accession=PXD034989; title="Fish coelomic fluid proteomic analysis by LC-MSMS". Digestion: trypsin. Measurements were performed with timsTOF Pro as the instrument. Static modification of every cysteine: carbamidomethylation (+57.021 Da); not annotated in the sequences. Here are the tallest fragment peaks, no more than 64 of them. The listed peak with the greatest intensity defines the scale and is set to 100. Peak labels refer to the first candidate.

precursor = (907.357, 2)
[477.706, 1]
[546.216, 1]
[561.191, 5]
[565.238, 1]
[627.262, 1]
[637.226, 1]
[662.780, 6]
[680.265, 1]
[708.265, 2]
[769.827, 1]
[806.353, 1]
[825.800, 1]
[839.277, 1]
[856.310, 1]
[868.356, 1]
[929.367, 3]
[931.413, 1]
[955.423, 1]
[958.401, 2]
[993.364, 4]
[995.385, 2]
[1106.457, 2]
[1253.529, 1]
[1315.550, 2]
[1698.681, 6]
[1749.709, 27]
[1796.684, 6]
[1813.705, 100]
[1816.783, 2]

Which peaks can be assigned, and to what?
* 561.191 = b5
* 627.262 = y9++
* 662.780 = y10++
* 680.265 = a6
* 708.265 = b6
* 769.827 = y12++
* 825.800 = b13-NH3++
* 839.277 = y6-NH3
* 856.310 = y6
* 929.367 = y7-CH4SO
* 958.401 = b8
* 993.364 = y7
* 1106.457 = y8
* 1253.529 = y9
* 1698.681 = y13
* 1813.705 = precursor

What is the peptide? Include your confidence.
DCVDAFLHCCNQM[Oxidation]K [99%]